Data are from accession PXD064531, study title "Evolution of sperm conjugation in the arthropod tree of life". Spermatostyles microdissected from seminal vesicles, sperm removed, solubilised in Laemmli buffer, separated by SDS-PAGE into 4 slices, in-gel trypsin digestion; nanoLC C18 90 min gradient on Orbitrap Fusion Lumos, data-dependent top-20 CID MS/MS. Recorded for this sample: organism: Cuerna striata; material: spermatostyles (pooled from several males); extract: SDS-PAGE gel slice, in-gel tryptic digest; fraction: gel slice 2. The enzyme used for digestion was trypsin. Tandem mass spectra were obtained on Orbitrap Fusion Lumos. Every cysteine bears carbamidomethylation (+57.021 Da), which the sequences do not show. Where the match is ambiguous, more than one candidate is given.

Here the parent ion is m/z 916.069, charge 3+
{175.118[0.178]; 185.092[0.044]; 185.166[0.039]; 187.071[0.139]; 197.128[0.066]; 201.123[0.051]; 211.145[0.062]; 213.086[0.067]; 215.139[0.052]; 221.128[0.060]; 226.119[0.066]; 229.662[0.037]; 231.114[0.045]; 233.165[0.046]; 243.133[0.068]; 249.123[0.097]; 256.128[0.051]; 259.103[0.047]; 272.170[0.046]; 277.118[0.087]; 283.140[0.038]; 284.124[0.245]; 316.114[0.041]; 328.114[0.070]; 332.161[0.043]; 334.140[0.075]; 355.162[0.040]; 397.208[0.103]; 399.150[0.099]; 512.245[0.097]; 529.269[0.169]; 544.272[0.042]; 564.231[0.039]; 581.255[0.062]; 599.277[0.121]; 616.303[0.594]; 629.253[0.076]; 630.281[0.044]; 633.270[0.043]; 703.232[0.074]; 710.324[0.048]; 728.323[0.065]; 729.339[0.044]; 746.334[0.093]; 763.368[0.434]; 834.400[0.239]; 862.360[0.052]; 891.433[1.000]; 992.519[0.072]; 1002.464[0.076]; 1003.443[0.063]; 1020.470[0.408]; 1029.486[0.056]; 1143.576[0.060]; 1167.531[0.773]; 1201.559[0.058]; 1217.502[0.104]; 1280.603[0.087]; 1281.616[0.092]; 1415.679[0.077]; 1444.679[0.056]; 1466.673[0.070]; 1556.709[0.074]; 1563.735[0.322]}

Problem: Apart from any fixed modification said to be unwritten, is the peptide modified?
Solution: The answer is no.

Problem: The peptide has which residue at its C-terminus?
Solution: That is arginine (R).

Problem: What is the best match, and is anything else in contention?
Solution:
1. ADETFTVGDSCPGEIFEGAFPSQER [strong]

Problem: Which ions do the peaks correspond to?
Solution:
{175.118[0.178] y1; 185.092[0.044] PS internal; 185.166[0.039] ?; 187.071[0.139] b2; 197.128[0.066] ?; 201.123[0.051] TV internal; 211.145[0.062] ?; 213.086[0.067] ?; 215.139[0.052] EI-CO internal; 221.128[0.060] TF-CO internal; 226.119[0.066] ?; 229.662[0.037] ?; 231.114[0.045] TF-H2O internal; 233.165[0.046] ?; 243.133[0.068] EI internal; 249.123[0.097] TF internal; 256.128[0.051] ?; 259.103[0.047] ?; 272.170[0.046] ?; 277.118[0.087] FE internal; 283.140[0.038] ?; 284.124[0.245] PGE internal; 316.114[0.041] b3; 328.114[0.070] ?; 332.161[0.043] FPS internal; 334.140[0.075] FEG internal; 355.162[0.040] ?; 397.208[0.103] PGEI internal; 399.150[0.099] b4-H2O; 512.245[0.097] ?; 529.269[0.169] ?; 544.272[0.042] PGEIF internal; 564.231[0.039] b5; 581.255[0.062] ?; 599.277[0.121] y5-NH3; 616.303[0.594] y5; 629.253[0.076] ?; 630.281[0.044] ?; 633.270[0.043] ?; 703.232[0.074] ?; 710.324[0.048] ?; 728.323[0.065] ?; 729.339[0.044] ?; 746.334[0.093] b7-H2O; 763.368[0.434] y6; 834.400[0.239] y7; 862.360[0.052] ?; 891.433[1.000] y8; 992.519[0.072] ?; 1002.464[0.076] y9-H2O; 1003.443[0.063] y9-NH3; 1020.470[0.408] y9; 1029.486[0.056] ?; 1143.576[0.060] ?; 1167.531[0.773] y10; 1201.559[0.058] ?; 1217.502[0.104] ?; 1280.603[0.087] y11; 1281.616[0.092] y11 M+1; 1415.679[0.077] ?; 1444.679[0.056] ?; 1466.673[0.070] y13; 1556.709[0.074] ?; 1563.735[0.322] y14}

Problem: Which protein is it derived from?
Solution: Uncharacterized protein (g.27450, A0A1B6GDH3, Cuerna arida), residues 64 to 88 (other genes whose proteins hold it: 1).

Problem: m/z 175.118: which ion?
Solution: Ion: y1. m/z: 175.118. Corresponds to the last residue (R), charge 1+.